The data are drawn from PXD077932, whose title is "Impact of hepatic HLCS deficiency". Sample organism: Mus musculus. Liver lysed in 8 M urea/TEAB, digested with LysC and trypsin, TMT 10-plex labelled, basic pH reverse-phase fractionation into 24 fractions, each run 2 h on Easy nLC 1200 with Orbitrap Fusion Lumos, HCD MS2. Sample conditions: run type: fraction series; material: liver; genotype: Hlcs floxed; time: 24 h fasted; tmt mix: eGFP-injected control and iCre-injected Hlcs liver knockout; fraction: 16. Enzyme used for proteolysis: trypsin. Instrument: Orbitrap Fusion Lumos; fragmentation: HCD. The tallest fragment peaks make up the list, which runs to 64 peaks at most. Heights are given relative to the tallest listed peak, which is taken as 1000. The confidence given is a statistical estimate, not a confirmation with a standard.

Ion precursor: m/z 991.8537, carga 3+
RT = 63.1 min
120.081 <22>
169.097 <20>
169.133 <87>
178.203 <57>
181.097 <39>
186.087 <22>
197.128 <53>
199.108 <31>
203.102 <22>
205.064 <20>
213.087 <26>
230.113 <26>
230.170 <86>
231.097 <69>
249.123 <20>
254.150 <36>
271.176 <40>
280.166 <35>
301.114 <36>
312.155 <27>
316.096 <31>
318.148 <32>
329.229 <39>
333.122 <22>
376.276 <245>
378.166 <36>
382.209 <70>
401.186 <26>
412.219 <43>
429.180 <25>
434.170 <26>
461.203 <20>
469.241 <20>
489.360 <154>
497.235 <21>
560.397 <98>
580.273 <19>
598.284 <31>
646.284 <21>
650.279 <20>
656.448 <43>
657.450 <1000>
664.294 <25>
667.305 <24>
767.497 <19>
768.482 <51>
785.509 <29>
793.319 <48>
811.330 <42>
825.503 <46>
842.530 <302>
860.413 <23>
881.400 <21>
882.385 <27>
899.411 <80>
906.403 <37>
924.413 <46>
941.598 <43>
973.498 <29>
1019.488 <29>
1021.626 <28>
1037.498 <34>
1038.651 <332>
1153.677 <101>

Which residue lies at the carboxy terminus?
Lysine (K).

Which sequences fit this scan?
TEFTQGM[Oxidation]ILPTVNGESVDPVGQPALK[TMT6plex], 0.99

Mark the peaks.
657.450 [y4]; 1038.651 [y8]; 842.530 [y6]; 376.276 [y1]; 489.360 [y2]; 1153.677 [y9]; 560.397 [y3]; 169.133 [internal PV-CO]; 230.170 [whole tag]; 382.209 [internal PVGQ]; 231.097 [b2]; 197.128 [internal PV]; 768.482 [y5-NH3]; 793.319 [b7-H2O]; 825.503 [y6-NH3]; 924.413 [b8]; 941.598 [y7]; 412.219 [internal PTVN]; 811.330 [b7]; 329.229 [y4 2+]; 181.097 [internal PT-H2O]; 906.403 [b8-H2O]; 254.150 [internal PVG]; 378.166 [b3]; 301.114 [internal NGE]; 1037.498 [b9]; 318.148 [internal GM[Oxidation]I]; 598.284 [internal PTVNGE]; 199.108 [internal PT]; 1019.488 [b9-H2O]; 785.509 [y5]; 973.498 [b9-CH4SO]; 1021.626 [y8-NH3]; 312.155 [internal VDP]; 434.170 [internal TQGM[Oxidation]]; 230.113 [internal TQ]; 213.087 [b2-H2O]; 664.294 [b6]; 860.413 [b8-CH4SO]; 333.122 [internal QGM[Oxidation]]; 186.087 [internal QG]; 203.102 [a2]; 120.081 [imm F]; 646.284 [b6-H2O]; 169.097 [internal PA]; 205.064 [internal GM[Oxidation]]; 469.241 [internal PTVNG]; 461.203 [b4-H2O]; 249.123 [internal FT]

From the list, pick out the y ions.
y1, y2, y3, y4, y5, y6, y7, y8 and y9.

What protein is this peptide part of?
Activator of 90 kDa heat shock protein ATPase homolog 1 (Ahsa1, Q8BK64), residues 157 to 182.

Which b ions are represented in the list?
b2, b3, b6, b7, b8 and b9.